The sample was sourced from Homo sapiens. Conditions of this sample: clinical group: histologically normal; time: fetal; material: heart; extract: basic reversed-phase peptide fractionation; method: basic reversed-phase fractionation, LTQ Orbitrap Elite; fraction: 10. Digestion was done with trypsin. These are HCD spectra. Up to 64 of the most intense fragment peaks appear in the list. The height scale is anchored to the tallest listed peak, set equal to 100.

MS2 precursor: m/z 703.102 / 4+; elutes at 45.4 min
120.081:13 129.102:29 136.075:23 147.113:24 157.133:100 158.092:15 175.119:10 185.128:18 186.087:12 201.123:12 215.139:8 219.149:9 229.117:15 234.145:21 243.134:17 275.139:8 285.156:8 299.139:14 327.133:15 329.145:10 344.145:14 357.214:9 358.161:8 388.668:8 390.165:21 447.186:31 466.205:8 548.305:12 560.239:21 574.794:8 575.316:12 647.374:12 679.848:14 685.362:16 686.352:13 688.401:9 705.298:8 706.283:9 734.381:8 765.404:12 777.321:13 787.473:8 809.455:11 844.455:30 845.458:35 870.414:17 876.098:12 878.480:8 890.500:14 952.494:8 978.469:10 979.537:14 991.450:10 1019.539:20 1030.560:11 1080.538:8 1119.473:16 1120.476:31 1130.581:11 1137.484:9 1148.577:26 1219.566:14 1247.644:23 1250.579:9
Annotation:
y1-H2O: 129.102
y1: 147.113
a2: 157.133
b2: 185.128
y2: 234.145
internal QEA: 329.145
internal LDD: 344.145
internal VEE: 358.161
internal QEAH: 466.205
y5: 548.305
y10^2: 574.794
y6: 647.374
y12-NH3^2: 679.848
y8: 890.500
b9: 978.469
y9: 1019.539
y19^2: 1080.538
y10-H2O: 1130.581
y10: 1148.577
y11: 1247.644
Proposed sequence: ALQEAHQQ(+0.98)ALDDLQVEEDKVNSLSK 40%; else ALQEAHQ(+0.98)QALDDLQVEEDKVNSLSK 40%; else ALQ(+0.98)EAHQQALDDLQVEEDKVNSLSK 5%
From protein: Myosin-6 (MYH6, P13533) | Location: 1000-1024 | Taxon: Homo sapiens